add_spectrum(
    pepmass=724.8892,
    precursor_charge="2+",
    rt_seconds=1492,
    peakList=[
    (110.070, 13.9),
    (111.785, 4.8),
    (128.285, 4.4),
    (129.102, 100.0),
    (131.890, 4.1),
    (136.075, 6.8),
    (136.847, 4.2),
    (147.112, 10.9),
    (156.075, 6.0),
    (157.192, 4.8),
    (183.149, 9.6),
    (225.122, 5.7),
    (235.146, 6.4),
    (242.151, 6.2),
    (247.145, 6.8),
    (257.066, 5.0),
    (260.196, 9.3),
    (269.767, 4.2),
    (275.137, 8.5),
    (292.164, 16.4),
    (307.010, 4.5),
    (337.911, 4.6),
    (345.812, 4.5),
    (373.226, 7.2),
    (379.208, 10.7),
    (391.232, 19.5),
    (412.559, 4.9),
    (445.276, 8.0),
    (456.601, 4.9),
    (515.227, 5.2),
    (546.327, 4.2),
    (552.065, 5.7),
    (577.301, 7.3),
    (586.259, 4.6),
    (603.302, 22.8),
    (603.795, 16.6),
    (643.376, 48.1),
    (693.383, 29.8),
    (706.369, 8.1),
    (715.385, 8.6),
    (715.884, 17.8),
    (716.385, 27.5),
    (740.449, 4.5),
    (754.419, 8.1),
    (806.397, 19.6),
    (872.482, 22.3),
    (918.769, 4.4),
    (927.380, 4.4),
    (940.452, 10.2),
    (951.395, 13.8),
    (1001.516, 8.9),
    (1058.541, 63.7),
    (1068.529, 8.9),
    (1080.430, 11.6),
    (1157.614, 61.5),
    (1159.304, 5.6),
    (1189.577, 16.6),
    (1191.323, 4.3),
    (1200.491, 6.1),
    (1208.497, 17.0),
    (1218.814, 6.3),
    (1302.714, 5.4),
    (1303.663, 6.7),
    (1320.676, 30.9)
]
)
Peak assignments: y(1)-H2O (129.10) | y(10) (1058.54) | y(11) (1157.61) | y(6) (643.38) | y(12) (1320.68) | precursor-H2O 2+ isotope (716.39) | y(8) (872.48) | b(7) (806.40) | b(3) (391.23) | precursor-H2O 2+ (715.88) | b(11) (1189.58) | b(2) (292.16) | y(1) (147.11) | y(2) (260.20) | y(9) (1001.52) | b(2)-NH3 (275.14) | y(4) (445.28) | b(5) (577.30) | b(3)-H2O (373.23) | Y immonium (136.08) | y(12)-NH3 (1303.66) | int(QI) (242.15) | y(5) (546.33)
Top candidate: KYVGETQPTGQIK (99%)
Elemental formula: C64H105N17O21
Bond coverage: 10 of 12
Taxon: Homo sapiens
Residues the ladder does not order: T6-Q7, G10-Q11

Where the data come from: This sample is of Homo sapiens origin. MS2 fragmentation method: HCD.